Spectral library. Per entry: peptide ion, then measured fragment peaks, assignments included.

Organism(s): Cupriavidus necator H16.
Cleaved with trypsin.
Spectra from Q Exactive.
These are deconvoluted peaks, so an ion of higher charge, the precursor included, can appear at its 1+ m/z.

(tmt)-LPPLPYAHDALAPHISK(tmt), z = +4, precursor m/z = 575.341
110.072; 0.64 <immonium H>
120.082; 0.07
136.077; 0.05 <immonium Y>
143.119; 0.05
159.114; 0.28
166.062; 0.06
173.151; 0.04
175.120; 0.03
181.110; 0.05 <AH-CO internal>
183.150; 0.02
186.154; 0.02
187.073; 0.03 <DA internal>
195.114; 0.03 <PP internal>
206.661; 0.09
207.125; 0.09 <PH-CO internal>
209.105; 0.07 <AH internal>
216.115; 0.04
219.150; 0.03
220.659; 0.31
223.157; 0.04 <y2-H2O(2+)>
230.172; 0.44 <cleaved tag>
233.130; 0.14 <PY-CO internal>
235.120; 0.18 <PH internal>
239.177; 0.02
253.095; 0.13 <HD internal>
261.125; 0.10 <PY internal>
272.199; 0.24
300.157; 0.05 <DAL internal>
300.193; 0.19
306.122; 0.05
308.199; 0.08 <PPL internal>
315.261; 0.15 <a1>
324.132; 0.15 <AHD internal>
332.162; 0.06 <PYA internal>
342.253; 0.03
343.256; 1.00 <b1>
352.127; 0.03
376.278; 0.22 <y1>
395.170; 0.07 <AHDA internal>
399.262; 0.07
409.223; 0.02
437.216; 0.05 <HDAL internal>
440.310; 0.15 <b2>
441.228; 0.02
445.301; 0.02 <y2-H2O>
463.310; 0.75 <y2>
480.259; 0.03
490.321; 0.16
508.254; 0.13
509.368; 0.03 <a3>
537.363; 0.11 <b3>
540.321; 0.03
558.234; 0.02
568.314; 0.03 <PPLPY internal>
579.291; 0.05
584.249; 0.07 <PYAHD internal>
603.405; 0.13
611.357; 0.03
622.451; 0.12 <a4>
639.355; 0.03 <PPLPYA internal>
642.405; 0.02
650.446; 0.57 <b4>
655.286; 0.07 <PYAHDA internal>
713.454; 0.26 <y4>
714.374; 0.03
740.376; 0.02
742.356; 0.03
742.368; 0.03
747.502; 0.04 <b5>
750.473; 0.21
768.369; 0.06
791.429; 0.02
792.498; 0.02 <y5-H2O>
810.506; 0.54 <y5>
839.407; 0.06
849.542; 0.18
881.546; 0.13 <y6>
891.440; 0.04
910.561; 0.05 <b6>
962.478; 0.04
981.599; 0.09 <b7>
994.631; 0.03 <y7>
1065.665; 0.06 <y8>
1073.521; 0.02
1118.660; 0.06 <b8>
1146.599; 0.02
1161.697; 0.02
1180.693; 0.07 <y9>
1233.687; 0.32 <b9>
1304.725; 0.39 <b10>
1317.755; 0.11 <y10>
1388.796; 0.10 <y11>
1417.808; 0.19 <b11>
1488.847; 0.14 <b12>
1551.846; 0.02 <y12>
1648.904; 0.08 <y13>
1656.939; 0.03
2143.214; 0.02
2297.336; 0.04
2299.335; 0.02
Conf.: 0.99

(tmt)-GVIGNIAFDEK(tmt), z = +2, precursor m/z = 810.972
101.072; 0.03
102.056; 0.02 <immonium E>
110.072; 0.11
112.088; 0.02
120.082; 0.11 <immonium F>
136.077; 0.09
141.103; 0.04
143.119; 0.03
147.114; 0.04
155.082; 0.03
158.093; 0.03
159.093; 0.03
167.094; 0.04
168.078; 0.02
169.098; 0.03
169.135; 0.03
171.114; 0.02
173.151; 0.07
175.120; 0.11
175.158; 0.04
183.150; 0.02
186.125; 0.13
186.154; 0.05
188.161; 0.04
195.089; 0.02
197.130; 0.03
199.109; 0.02
201.125; 0.03
214.120; 0.04
217.135; 0.03
229.168; 0.03
230.172; 0.88 <cleaved tag>
254.149; 0.03
259.199; 0.04 <a1>
272.174; 0.13
284.126; 0.03
285.157; 0.03 <IGN internal>
287.194; 0.17 <b1>
294.183; 0.05
301.210; 0.03
301.245; 0.05
315.261; 0.07
329.240; 0.12
343.256; 0.18
344.216; 0.03
353.147; 0.02
358.267; 0.22 <a2>
359.216; 0.03
376.278; 0.28 <y1>
386.262; 0.31 <b2>
414.329; 0.02
428.309; 0.07
438.274; 0.02
442.325; 0.13
457.301; 0.02
471.351; 0.04 <a3>
473.294; 0.02
473.332; 0.04
487.311; 0.03 <y2-H2O>
499.346; 0.15 <b3>
505.321; 0.29 <y2>
556.369; 0.08 <b4>
559.351; 0.04
570.383; 0.02
573.398; 0.02
620.347; 0.08 <y3>
642.419; 0.03 <a5>
646.380; 0.02
659.356; 0.05
670.410; 0.25 <b5>
740.464; 0.04
755.500; 0.07 <a6>
767.416; 0.08 <y4>
783.496; 0.12 <b6>
786.459; 0.09
801.971; 0.03 <precursor-H2O(2+)>
838.454; 0.15 <y5>
854.532; 0.11 <b7>
857.498; 0.10
951.539; 0.04 <y6>
1001.603; 0.03 <b8>
1065.581; 0.03 <y7>
1116.629; 0.14 <b9>
1122.603; 0.11 <y8>
1162.750; 0.02
1179.780; 0.21
1235.683; 0.07 <y9>
1245.673; 0.04 <b10>
1263.843; 0.03
1278.851; 0.04
1445.796; 0.03
1447.780; 0.03
1463.812; 0.24
1465.802; 0.10
1465.969; 0.10
1556.895; 0.06
1603.910; 0.08
1604.071; 0.03
1620.931; 1.00
1621.094; 0.24
Conf.: 0.99

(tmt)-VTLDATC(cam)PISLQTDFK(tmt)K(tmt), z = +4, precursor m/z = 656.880
101.072; 0.10 <immonium Q>
102.056; 0.11
110.072; 0.10
115.051; 0.07
116.017; 0.05
119.082; 0.05
120.082; 0.15 <immonium F>
133.044; 0.47 <immonium C(cam)>
136.077; 0.11
143.119; 0.03
147.114; 0.04
155.082; 0.05
155.127; 0.04
158.093; 0.04
167.094; 0.09
169.135; 0.18
173.129; 0.08 <IS-CO internal>
173.151; 0.07
175.120; 0.13
183.150; 0.42 <PI-CO internal>
186.088; 0.07
186.154; 0.04
197.130; 0.11
201.124; 0.06 <IS internal>
211.145; 0.11 <PI internal>
230.171; 0.43 <cleaved tag>
243.110; 0.07
254.149; 0.04
268.167; 0.05
270.110; 0.05
280.167; 0.10 <PIS-H2O internal>
298.178; 0.15 <PIS internal>
301.245; 0.07 <a1>
329.240; 0.16 <b1>
330.120; 0.04
339.204; 0.05
371.176; 0.06 <C(cam)PI internal>
376.277; 0.23 <y1>
384.742; 0.04
415.255; 0.05
430.288; 0.17 <b2>
434.261; 0.04
447.315; 0.06
543.372; 0.16 <b3>
547.346; 0.04
572.353; 0.11
585.261; 0.05
615.332; 0.12
626.400; 0.03
662.373; 0.19
671.421; 0.05
720.379; 0.16
726.486; 0.05
729.436; 0.45 <b5>
733.411; 0.15
733.536; 0.07 <y2>
768.475; 0.53
784.481; 0.07
786.456; 0.06
794.466; 0.04
798.322; 0.06
802.491; 0.05 <a6>
812.474; 0.48 <b6-H2O>
819.437; 0.04
822.523; 0.12
830.484; 0.28 <b6>
830.493; 0.04
862.455; 0.14
867.544; 0.05
880.605; 0.42 <y3>
881.496; 0.10
899.504; 0.07
919.475; 0.10
935.466; 0.05
944.509; 0.05
954.410; 0.06
962.518; 0.09 <a7>
972.500; 0.07 <b7-H2O>
976.496; 0.05
990.514; 0.23 <b7>
995.634; 0.14 <y4>
1070.620; 0.05
1096.680; 0.41 <y5>
1104.553; 0.11
1183.703; 0.04
1207.713; 0.14 <y6-NH3>
1224.738; 0.39 <y6>
1270.736; 0.12
1280.756; 0.05
1313.878; 0.16
1337.822; 0.30 <y7>
1406.834; 0.13 <y8-H2O>
1424.855; 1.00 <y8>
1480.873; 0.13
1537.941; 0.24 <y9>
1594.760; 0.04
1616.976; 0.07 <y10-H2O>
1634.991; 0.73 <y10>
1795.024; 0.05 <y11>
1969.094; 0.10
Conf.: 0.99

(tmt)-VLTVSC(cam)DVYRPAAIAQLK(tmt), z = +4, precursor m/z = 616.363
101.072; 0.12 <immonium Q>
102.056; 0.04
110.072; 0.16
112.088; 0.04 <immonium R-NH3>
115.087; 0.02
120.082; 0.19
133.044; 0.04 <immonium C(cam)>
136.077; 0.13 <immonium Y>
141.103; 0.04 <PA-CO internal>
143.119; 0.12
155.083; 0.03
157.134; 0.03 <AI-CO internal>
159.093; 0.05
159.114; 0.13
167.094; 0.10
168.078; 0.02
169.098; 0.05 <PA internal>
169.135; 0.03
173.151; 0.07
175.120; 0.11
183.077; 0.04
183.150; 0.05
185.129; 0.03 <AI internal>
186.154; 0.03
197.130; 0.10
200.104; 0.08 <AQ internal>
214.156; 0.02
230.152; 0.03
230.172; 0.45 <cleaved tag>
240.136; 0.03 <PAA internal>
258.146; 0.03
301.245; 0.07 <a1>
303.147; 0.03
329.241; 0.17 <b1>
343.256; 0.03
353.219; 0.03 <PAAI internal>
363.098; 0.03 <SC(cam)D internal>
365.241; 0.02
375.274; 0.03
376.278; 0.94 <y1>
386.263; 0.02
433.299; 0.10
442.325; 0.14 <b2>
447.315; 0.03
475.347; 0.05
489.362; 0.58 <y2>
499.346; 0.02
515.304; 0.05
519.299; 0.03
525.361; 0.08 <b3-H2O>
543.373; 0.19 <b3>
545.314; 0.02
546.383; 0.06
599.411; 0.18 <y3-H2O>
600.394; 0.14 <y3-NH3>
608.375; 0.04
624.430; 0.05 <b4-H2O>
630.378; 0.02
642.440; 0.09 <b4>
643.438; 0.23
650.338; 0.04
671.431; 0.04 <y4-NH3>
673.399; 0.02
680.427; 0.02 <y10(2+)>
685.409; 0.04
688.457; 0.11 <y4>
711.461; 0.03 <b5-H2O>
729.471; 0.05 <b5>
729.955; 0.03 <y11(2+)>
763.422; 0.03
813.543; 0.04
822.446; 0.05 <b13-H2O(2+)>
822.470; 0.02
893.510; 0.04
917.495; 0.03
1004.529; 0.13 <b7>
1020.457; 0.03
1022.534; 0.02
1063.684; 0.03
1103.593; 0.03 <b8>
1231.277; 0.05
1231.693; 0.05
1231.817; 0.12
1305.660; 0.03
1360.833; 0.04
1418.747; 0.02
1422.764; 0.12 <b10>
1562.862; 0.07 <a12>
1590.857; 0.19 <b12>
1592.847; 0.02
1633.896; 0.47 <a13>
1641.874; 0.03
1661.892; 1.00 <b13>
1746.982; 0.25 <a14>
1774.979; 0.35 <b14>
1818.018; 0.07 <a15>
1820.991; 0.03 <y14>
1846.012; 0.15 <b15>
1946.069; 0.06 <a16>
1974.069; 0.09 <b16>
Conf.: 0.99

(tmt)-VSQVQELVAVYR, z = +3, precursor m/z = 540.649
101.072; 0.25 <immonium Q>
102.056; 0.12 <immonium E>
103.040; 0.03
104.054; 0.07
110.072; 0.15
112.088; 0.08 <immonium R-NH3>
115.088; 0.05
116.072; 0.06
120.082; 0.26
133.087; 0.04
136.077; 0.21 <immonium Y>
141.103; 0.03
143.082; 0.03
143.119; 0.13
157.098; 0.03
157.134; 0.05
158.093; 0.11 <y1-NH3>
159.093; 0.08
167.094; 0.07
168.078; 0.03
169.135; 0.06
171.114; 0.10
173.151; 0.11
175.120; 0.33 <y1>
177.103; 0.08
183.114; 0.04
183.150; 0.03
185.130; 0.03
185.166; 0.05
186.154; 0.06
197.130; 0.04
201.124; 0.04
206.094; 0.04
213.161; 0.03
215.140; 0.07
228.135; 0.06
230.171; 0.77 <cleaved tag>
237.169; 0.04
240.099; 0.05
241.083; 0.06
243.135; 0.05
247.199; 0.04
248.182; 0.03
258.110; 0.10
285.696; 0.10
299.694; 0.04
301.210; 0.04
301.244; 0.06 <a1>
315.261; 0.03
321.158; 0.13 <y2-NH3>
329.241; 0.16 <b1>
338.184; 0.06 <y2>
343.256; 0.07
345.199; 0.08
376.278; 0.62
386.262; 0.04
389.221; 0.04
398.263; 0.05 <b2-H2O>
414.294; 0.03
415.291; 0.04
416.273; 0.17 <b2>
420.228; 0.03 <y3-NH3>
433.299; 0.14
437.253; 0.09 <y3>
447.315; 0.05
457.300; 0.04
473.330; 0.14
475.347; 0.03
487.311; 0.04
489.362; 0.10
504.337; 0.07
508.290; 0.34 <y4>
516.338; 0.09 <a3>
526.320; 0.05 <b3-H2O>
544.332; 0.74 <b3>
557.388; 0.03
563.321; 0.07
570.382; 0.09
579.368; 0.06
589.324; 0.05
607.359; 0.40 <y5>
614.372; 0.05
615.413; 0.05
631.875; 0.04
643.400; 0.38 <b4>
660.428; 0.04
720.443; 0.18 <y6>
771.458; 0.11 <b5>
776.452; 0.03
784.479; 0.08
849.484; 0.24 <y7>
854.409; 0.03
900.503; 0.22 <b6>
930.570; 0.15
960.521; 0.07 <y8-NH3>
977.542; 0.08 <y8>
1244.724; 0.04
1310.753; 0.09
1464.878; 0.62
1620.000; 1.00
Conf.: 0.99